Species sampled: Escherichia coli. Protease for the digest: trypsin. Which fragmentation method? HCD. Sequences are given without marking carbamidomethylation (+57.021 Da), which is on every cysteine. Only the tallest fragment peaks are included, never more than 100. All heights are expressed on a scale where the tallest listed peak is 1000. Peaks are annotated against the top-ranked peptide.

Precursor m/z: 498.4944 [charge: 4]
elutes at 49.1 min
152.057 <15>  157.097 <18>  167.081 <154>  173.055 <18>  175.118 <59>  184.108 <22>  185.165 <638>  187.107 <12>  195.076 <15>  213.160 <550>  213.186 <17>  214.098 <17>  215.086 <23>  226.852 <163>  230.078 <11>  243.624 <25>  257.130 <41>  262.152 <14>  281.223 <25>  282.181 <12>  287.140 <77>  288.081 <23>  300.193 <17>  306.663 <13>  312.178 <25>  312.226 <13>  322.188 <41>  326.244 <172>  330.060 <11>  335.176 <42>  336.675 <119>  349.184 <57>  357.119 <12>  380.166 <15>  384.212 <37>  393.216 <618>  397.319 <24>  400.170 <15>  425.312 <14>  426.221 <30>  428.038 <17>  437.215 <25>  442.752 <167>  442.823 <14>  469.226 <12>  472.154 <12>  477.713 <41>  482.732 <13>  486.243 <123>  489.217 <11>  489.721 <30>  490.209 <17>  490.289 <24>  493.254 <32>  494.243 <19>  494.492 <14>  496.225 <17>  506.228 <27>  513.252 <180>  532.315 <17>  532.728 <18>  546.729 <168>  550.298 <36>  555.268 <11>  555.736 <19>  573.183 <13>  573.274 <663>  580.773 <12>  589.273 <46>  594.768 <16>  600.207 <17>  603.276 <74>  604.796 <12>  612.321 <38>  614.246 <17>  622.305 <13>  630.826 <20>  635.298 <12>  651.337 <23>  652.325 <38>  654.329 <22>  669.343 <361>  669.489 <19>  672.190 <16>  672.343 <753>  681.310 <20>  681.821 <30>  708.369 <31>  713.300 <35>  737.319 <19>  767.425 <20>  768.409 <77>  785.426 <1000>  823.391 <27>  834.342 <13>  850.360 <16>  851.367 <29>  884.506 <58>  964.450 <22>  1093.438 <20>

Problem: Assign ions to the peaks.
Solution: y1 175.118 | y4^2 257.130 | y5^2 306.663 | y2 312.178 | y6^2 335.176 | b3-NH3 357.119 | y3 426.221 | b4-NH3 472.154 | y4-NH3 496.225 | y4 513.252 | b9-H2O^2 546.729 | b9^2 555.736 | b5-H2O 600.207 | b10-H2O^2 603.276 | y5 612.321 | y11^2 630.826 | y6-H2O 651.337 | y6 669.343 | b12-H2O^2 681.310 | y7 768.409 | b9-NH3 1093.438

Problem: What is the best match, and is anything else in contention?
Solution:
1. QMNDEIHQNLVGVSNHR | 99%

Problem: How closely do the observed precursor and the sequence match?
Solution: The calculated m/z comes out at 498.4933, for an error of +2.3 ppm.

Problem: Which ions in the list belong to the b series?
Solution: b9.